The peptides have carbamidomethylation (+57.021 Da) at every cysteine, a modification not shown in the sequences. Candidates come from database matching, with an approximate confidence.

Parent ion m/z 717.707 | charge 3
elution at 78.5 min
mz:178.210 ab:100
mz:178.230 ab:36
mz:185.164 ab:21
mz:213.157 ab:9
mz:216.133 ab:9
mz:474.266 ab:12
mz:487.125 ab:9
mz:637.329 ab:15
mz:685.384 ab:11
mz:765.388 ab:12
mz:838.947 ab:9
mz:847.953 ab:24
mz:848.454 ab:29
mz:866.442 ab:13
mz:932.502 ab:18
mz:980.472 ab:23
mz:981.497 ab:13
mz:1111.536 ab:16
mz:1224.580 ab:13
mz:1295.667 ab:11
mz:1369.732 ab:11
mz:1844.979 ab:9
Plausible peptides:
* VIQCLK(+114.04)ALMNTQYGLER	very strong
Calculated mass: 2150.0976 Da
Backbone bonds with an ion: 9 of 16
Protein: Protein diaphanous homolog 3 (DIAPH3, Q9NSV4)
Species: Homo sapiens
Order not shown by the fragments: V1-I2, Q3-K6, G14-R17
Annotated peaks:
| m/z | ion |
|---|---|
| 474.266 | y(4) |
| 637.329 | y(5) |
| 765.388 | y(6) |
| 866.442 | y(7) |
| 980.472 | y(8) |
| 1111.536 | y(9) |
| 1224.580 | y(10) |
| 1295.667 | y(11) |
| 213.157 | b(2) |
| 185.164 | a(2) |

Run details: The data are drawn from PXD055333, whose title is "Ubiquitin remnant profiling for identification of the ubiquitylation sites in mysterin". Sample from Homo sapiens. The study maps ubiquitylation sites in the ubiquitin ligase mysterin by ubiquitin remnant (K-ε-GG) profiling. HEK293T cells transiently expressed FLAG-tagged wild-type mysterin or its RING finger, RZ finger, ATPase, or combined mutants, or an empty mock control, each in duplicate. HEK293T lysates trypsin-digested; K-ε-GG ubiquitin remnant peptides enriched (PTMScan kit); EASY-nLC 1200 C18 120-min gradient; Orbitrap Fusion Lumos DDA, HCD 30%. Protease for the digest: trypsin. Run on Orbitrap Fusion Lumos, fragmented with HCD.